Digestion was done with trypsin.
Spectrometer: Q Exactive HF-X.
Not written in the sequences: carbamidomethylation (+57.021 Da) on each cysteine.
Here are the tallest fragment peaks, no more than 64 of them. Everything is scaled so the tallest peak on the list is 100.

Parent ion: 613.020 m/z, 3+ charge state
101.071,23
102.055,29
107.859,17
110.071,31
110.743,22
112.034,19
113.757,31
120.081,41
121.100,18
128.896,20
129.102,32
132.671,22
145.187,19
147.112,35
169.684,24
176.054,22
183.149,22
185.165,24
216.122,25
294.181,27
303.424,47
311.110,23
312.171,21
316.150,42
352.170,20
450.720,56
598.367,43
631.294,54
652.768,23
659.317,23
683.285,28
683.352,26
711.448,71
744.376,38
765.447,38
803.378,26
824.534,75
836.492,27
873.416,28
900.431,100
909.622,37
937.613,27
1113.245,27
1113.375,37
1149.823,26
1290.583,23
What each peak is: 147.112 [y1] | 803.378 [y7] | 900.431 [y8] | 450.720 [y8^2] | 598.367 [b6] | 711.448 [b7] | 824.534 [b8] | 937.613 [b9] | 129.102 [y1-H2O] | 909.622 [a9] | 683.285 [internal PPETEE] | 102.055 [E immonium]
Leading candidate: RGIISALLLPPETEEAK [probable]
Elemental formula: C82H141N21O26 | Calculated mass: 1836.0357 Da | Observed mass: 1836.038 Da | Stretches of unproven order: R1-A6, P11-A16
Likely co-fragmented peptide: HHLQDLEQALSTAVFK [z=3] - 294.181 [y2] | 631.294 [b5] | 744.376 [b6] | 765.447 [y7] | 836.492 [y8] | 873.416 [b7]